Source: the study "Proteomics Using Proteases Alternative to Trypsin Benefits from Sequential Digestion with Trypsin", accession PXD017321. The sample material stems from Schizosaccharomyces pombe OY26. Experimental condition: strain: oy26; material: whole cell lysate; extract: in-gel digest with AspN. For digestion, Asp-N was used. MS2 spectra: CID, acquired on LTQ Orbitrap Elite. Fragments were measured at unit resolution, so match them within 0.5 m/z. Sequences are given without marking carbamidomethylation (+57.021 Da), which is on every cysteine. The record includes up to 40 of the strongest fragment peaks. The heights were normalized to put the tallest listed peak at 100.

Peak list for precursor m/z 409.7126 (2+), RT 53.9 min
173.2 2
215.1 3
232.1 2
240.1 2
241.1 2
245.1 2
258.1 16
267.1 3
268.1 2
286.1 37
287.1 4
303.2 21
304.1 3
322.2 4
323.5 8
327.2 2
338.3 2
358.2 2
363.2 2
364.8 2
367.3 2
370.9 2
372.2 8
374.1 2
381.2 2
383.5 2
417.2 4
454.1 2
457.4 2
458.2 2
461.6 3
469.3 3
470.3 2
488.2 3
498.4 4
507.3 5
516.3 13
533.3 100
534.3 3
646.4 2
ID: DGIMVARG
Reliability: 99%
Other contenders: none in contention
Chemical formula: C33H59N11O11S
Error: -1.2 ppm
Share of listed intensity explained: 78%
Measured neutral mass: 817.411 Da
Explained peaks:
y2-NH3: 215.1
y2: 232.1
a3: 258.1
y5(2+): 267.1
b3: 286.1
y3: 303.2
y6(2+): 323.5
b7(2+): 372.2
b4: 417.2
b5-H2O: 498.4
b5: 516.3
y5: 533.3
y5 isotope: 534.3